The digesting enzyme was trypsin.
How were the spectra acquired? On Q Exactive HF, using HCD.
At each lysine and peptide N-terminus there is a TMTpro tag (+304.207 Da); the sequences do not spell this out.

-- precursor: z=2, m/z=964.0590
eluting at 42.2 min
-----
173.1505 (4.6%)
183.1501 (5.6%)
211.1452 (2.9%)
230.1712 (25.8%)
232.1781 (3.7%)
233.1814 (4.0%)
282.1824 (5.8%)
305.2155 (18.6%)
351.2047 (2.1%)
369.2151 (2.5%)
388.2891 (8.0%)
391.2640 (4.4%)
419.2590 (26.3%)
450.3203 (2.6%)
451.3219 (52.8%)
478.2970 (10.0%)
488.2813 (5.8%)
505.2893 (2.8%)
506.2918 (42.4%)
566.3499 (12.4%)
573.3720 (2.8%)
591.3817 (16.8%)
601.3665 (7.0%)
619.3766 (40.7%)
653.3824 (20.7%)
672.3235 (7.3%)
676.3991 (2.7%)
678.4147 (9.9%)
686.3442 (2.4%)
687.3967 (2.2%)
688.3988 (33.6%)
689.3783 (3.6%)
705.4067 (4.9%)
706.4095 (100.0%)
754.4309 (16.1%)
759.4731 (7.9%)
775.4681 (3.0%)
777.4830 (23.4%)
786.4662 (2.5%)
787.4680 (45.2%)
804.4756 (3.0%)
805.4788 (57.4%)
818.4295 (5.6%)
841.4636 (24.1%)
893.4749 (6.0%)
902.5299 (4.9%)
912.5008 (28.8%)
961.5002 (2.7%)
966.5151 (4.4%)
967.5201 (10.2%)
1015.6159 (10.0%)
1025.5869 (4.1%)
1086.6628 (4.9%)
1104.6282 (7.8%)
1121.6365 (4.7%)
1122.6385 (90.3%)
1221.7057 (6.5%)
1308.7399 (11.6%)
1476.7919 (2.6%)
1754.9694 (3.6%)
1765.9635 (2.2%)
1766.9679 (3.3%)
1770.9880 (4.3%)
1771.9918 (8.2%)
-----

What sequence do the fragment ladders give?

Neutral mass 1926.103 Da (precursor m/z 964.0590, 2+).

y ions read from the C-terminal end; the starting point is water plus a proton (19.018):
y1 451.3219: +432.3041 = K(+304.21)
y2 566.3499: +115.0280 = D
y3 653.3824: +87.0325 = S
y4 754.4309: +101.0485 = T
y5 841.4636: +87.0327 = S
y6 912.5008: +71.0372 = A
y7 1025.5869: +113.0861 = L/I
y8 1122.6385: +97.0516 = P
y9 1221.7057: +99.0672 = V
y10 1308.7399: +87.0342 = S
Taking the last y ion from MH+ leaves 618.37 = a stretch of undetermined residues

In the b series, reading runs from the N-terminus and begins at a proton (1.007):
b1 419.2590: +418.2517 = N with the terminal +304.21
b2 506.2918: +87.0328 = S
b3 619.3766: +113.0848 = L/I
b4 706.4095: +87.0329 = S
b5 805.4788: +99.0693 = V
b6 902.5299: +97.0511 = P
b7 1015.6159: +113.0860 = L/I
b8 1086.6628: +71.0469 = A
b 1476.7919: +390.1291 = a stretch of undetermined residues
Remaining mass between the last b ion and MH+ - H2O: 432.31 = K(+304.21)

The match is NSISVPIASTSDK (calculated mass 1926.092 Da). Note that the steps do not separate L from I.

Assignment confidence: 99%
Ions assigned:
ion	m/z
PI-CO internal	183.1501
PI internal	211.1452
PIA internal	282.1824
intact tag	305.2155
PIAS internal	369.2151
a1	391.2640
b1	419.2590
y1	451.3219
a2	478.2970
b2-H2O	488.2813
b2	506.2918
y2	566.3499
a3	591.3817
b3-H2O	601.3665
b3	619.3766
y3	653.3824
a4	678.4147
b4-H2O	688.3988
b4-NH3	689.3783
b4	706.4095
y4	754.4309
a5	777.4830
b5-H2O	787.4680
b5	805.4788
y5	841.4636
b6	902.5299
y6	912.5008
b7	1015.6159
y7	1025.5869
b8	1086.6628
y8-H2O	1104.6282
y8	1122.6385
y9	1221.7057
y10	1308.7399
b12	1476.7919